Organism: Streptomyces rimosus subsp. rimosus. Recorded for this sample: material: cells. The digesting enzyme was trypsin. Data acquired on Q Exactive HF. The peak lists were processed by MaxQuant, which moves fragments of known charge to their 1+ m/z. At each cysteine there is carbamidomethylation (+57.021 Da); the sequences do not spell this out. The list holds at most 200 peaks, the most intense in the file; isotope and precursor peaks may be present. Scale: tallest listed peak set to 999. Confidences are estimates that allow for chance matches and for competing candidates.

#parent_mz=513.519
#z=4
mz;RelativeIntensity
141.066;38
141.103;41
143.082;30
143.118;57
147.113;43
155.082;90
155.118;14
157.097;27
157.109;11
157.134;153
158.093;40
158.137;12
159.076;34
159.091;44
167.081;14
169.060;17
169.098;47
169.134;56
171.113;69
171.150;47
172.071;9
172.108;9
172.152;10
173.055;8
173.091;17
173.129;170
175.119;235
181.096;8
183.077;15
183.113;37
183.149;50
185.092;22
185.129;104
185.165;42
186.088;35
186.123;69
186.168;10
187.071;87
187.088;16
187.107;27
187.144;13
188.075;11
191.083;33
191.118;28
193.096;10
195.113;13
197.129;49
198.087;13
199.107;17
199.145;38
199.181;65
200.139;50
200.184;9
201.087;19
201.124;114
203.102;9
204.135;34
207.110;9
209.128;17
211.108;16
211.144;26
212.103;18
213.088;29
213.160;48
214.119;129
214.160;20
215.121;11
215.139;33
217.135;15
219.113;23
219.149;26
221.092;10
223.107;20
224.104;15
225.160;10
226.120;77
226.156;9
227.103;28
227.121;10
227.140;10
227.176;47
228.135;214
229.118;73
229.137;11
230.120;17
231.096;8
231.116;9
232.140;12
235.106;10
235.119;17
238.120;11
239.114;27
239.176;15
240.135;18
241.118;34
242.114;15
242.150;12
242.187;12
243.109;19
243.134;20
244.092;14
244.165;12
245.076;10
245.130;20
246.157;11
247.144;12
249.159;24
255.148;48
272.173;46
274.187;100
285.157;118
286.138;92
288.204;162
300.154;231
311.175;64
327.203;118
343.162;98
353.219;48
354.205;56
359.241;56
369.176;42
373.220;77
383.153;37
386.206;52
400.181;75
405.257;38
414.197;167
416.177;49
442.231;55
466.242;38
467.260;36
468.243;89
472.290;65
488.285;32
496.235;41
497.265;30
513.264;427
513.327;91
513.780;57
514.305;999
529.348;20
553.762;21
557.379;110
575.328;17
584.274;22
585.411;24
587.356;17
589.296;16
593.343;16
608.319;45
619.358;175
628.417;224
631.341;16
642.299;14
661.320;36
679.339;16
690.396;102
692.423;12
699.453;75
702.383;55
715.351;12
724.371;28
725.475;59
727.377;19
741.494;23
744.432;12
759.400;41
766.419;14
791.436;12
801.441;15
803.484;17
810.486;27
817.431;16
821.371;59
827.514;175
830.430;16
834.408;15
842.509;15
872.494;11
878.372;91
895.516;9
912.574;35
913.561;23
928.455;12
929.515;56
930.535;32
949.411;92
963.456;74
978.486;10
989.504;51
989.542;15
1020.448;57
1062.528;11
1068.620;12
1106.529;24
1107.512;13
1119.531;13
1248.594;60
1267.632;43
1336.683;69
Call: AAPRPDPEEVGEIAFVTPR, 99%
PTMs: none | Chemical formula: C91H143N25O29 | Share of listed intensity explained: 13% | Bonds covered: 13 of 18 | Source protein: Isopentenyl-diphosphate Delta-isomerase (idi, A0ABY3YUG7) | Taxon: Streptomyces rimosus | Measured neutral mass: 2050.047 Da | Stretches of unproven order: R4-D6, P7-E8, G11-E12
Interpreted peaks:
143.082: b2
157.109: y1-H2O
158.093: y1-NH3
175.119: y1
228.135: y4-NH3++
240.135: b3
255.148: y2-NH3
272.173: y2
373.220: y3
472.290: y4
608.319: b6
619.358: y5
690.396: y6
803.484: y7
834.408: b8
963.456: b9
989.542: y9
1062.528: b10
1248.594: b12